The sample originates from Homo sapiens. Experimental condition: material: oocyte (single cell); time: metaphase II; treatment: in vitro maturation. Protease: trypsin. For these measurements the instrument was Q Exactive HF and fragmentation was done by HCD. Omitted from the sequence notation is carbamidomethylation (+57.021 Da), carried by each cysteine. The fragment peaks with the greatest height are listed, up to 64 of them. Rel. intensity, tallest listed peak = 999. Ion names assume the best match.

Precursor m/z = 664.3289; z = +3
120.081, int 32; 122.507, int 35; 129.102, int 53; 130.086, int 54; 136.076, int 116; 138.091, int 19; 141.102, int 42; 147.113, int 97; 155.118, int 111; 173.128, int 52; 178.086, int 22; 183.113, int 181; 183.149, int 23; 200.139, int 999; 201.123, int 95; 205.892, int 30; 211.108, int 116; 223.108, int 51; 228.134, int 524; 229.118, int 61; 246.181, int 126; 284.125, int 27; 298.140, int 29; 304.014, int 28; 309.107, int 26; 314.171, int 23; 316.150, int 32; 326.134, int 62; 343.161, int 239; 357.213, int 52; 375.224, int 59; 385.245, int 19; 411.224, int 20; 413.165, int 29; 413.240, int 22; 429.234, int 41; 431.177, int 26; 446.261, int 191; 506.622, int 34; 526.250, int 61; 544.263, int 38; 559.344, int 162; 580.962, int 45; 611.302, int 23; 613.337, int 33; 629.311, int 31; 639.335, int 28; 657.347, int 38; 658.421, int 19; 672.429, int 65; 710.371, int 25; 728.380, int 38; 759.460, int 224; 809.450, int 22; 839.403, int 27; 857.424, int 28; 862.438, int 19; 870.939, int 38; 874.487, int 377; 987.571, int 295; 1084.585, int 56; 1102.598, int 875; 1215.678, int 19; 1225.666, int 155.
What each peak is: none made
Proposed sequence: unidentified
Measured neutral mass: 1989.965 Da